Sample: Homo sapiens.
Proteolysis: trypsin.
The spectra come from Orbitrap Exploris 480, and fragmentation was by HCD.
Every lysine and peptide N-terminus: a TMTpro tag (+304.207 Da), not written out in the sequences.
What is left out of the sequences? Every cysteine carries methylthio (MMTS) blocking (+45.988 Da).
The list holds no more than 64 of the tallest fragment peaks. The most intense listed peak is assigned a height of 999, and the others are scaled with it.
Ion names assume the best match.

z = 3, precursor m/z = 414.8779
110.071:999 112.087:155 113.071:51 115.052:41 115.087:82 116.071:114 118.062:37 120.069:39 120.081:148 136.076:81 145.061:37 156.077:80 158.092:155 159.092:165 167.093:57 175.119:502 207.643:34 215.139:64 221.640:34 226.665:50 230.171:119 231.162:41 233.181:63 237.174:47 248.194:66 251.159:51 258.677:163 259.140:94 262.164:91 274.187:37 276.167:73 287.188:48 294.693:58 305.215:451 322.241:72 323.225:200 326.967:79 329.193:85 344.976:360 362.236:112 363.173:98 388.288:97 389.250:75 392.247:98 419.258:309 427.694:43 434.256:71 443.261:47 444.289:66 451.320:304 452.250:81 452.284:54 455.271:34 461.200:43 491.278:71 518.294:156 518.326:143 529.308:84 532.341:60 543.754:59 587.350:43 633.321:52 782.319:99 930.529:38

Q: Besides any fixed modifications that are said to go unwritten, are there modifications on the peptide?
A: No.

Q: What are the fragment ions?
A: 175.119: y(1) +R | 276.167: y(2) +T | 389.250: y(3) +L | 518.294: y(4) +E | 633.321: y(5) +D | 782.319: y(6) +C | 231.162: b(1)++ +R | 363.173: b(3)++ +CD | 427.694: b(4)++ +E | 158.092: y(1)-NH3 | 259.140: y(2)-NH3 | 112.087: immonium R-NH3 | 305.215: whole tag

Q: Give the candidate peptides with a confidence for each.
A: RCDELTR
Estimated confidence: firm

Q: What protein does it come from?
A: Probable ATP-dependent RNA helicase DDX5 (DDX5, P17844), residues 353 to 359.

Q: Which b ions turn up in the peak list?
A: b1, b3 and b4.

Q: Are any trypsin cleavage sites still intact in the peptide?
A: 1 altogether: after R1.